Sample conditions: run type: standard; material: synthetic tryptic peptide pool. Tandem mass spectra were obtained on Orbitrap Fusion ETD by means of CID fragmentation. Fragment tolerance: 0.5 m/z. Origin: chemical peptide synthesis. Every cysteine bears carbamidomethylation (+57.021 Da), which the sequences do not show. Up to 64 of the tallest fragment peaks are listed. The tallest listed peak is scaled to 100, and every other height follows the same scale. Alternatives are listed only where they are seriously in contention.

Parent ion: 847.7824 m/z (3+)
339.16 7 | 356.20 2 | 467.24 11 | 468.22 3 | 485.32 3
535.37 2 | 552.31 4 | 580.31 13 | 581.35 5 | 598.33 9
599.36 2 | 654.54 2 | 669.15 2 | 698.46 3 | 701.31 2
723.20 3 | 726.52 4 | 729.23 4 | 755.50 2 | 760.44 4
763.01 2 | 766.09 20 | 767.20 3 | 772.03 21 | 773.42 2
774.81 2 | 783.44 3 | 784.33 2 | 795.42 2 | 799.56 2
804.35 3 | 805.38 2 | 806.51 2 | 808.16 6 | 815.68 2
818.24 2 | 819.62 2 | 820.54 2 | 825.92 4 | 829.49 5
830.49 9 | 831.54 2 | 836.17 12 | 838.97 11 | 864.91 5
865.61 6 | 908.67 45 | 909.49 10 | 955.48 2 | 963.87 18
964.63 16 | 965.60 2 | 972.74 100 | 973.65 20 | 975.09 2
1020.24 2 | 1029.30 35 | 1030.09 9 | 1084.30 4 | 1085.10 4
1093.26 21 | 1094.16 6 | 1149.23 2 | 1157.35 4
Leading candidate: EVQQIQSNYDIAIAELHVQKSK
P(correct): 90%
Modifications: none; Elemental formula: C111H181N31O37; Mass error: +0.7 ppm; Intensity explained: 62%; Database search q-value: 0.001
Fragment annotation:
mz,ion
339.16,b3-H2O
467.24,b4-H2O
485.32,b4
580.31,b5-H2O
598.33,b5
599.36,b5 isotope
766.09,y20-H2O^3 or y20-NH3^3
772.03,y20^3
808.16,y14^2
864.91,y15^2
908.67,y16^2 or b16^2
963.87,y17-H2O^2 or y17-NH3^2
972.74,y17^2
1029.30,y18^2
1093.26,y19^2
1157.35,y20^2